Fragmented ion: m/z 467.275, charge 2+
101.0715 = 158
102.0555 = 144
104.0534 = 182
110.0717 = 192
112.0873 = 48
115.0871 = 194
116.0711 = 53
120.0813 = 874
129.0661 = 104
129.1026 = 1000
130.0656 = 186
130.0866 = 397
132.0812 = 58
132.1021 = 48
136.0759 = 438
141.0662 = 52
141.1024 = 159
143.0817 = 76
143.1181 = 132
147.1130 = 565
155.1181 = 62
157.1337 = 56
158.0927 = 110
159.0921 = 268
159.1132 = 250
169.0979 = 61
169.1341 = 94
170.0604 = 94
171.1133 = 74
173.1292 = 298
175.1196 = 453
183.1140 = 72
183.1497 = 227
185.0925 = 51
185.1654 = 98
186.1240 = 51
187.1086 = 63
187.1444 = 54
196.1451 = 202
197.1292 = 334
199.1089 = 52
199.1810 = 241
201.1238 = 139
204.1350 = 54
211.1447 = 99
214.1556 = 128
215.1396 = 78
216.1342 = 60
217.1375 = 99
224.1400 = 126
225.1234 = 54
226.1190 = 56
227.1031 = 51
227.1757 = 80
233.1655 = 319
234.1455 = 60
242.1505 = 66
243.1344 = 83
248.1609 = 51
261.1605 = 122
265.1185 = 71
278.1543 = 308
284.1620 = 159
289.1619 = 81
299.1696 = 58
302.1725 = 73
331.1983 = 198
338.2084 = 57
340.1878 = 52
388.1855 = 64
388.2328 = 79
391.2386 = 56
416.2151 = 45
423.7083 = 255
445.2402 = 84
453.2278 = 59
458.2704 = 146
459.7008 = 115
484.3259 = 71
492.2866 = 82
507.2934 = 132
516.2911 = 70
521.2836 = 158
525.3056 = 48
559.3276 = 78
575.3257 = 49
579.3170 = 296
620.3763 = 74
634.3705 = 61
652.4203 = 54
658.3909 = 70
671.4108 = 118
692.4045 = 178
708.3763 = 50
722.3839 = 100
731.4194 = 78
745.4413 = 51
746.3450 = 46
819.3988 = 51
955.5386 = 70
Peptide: QLLSTIMK
Confidence: secure, 99%
Mods: none; Theoretical neutral mass: 932.5365 Da; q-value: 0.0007; Protein's organism: Homo sapiens; Order not fixed by the main ion series: Q1-L2
Assignments:
a1 101.07
immonium M 104.05
y1-H2O 129.10
y1-NH3 130.09
y1 147.11
a2 214.16
b2-H2O 224.14
b2-NH3 225.12
b2 242.15
y2 278.15
internal-LST-H2O 284.16
internal-LST 302.17
b3-NH3 338.21
y3 391.24
prec-H2O++ 458.27
y4 492.29
b5-H2O 525.31
y5 579.32
y6 692.40

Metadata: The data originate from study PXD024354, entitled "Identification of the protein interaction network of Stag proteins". Biological source: Homo sapiens. The study maps chromatin-bound STAG1 (SA1) interaction partners in HCT116 cells with and without acute auxin-induced RAD21 (cohesin) degradation. SA1 immunoprecipitations from untreated, auxin-treated, control siRNA and SA1 siRNA cells, plus IgG mock pulldowns, were compared by label-free quantification in three biological replicates. Protease for the digest: trypsin. Tandem mass spectra were obtained on Q Exactive. Note that fragments of known charge are reported as if singly charged.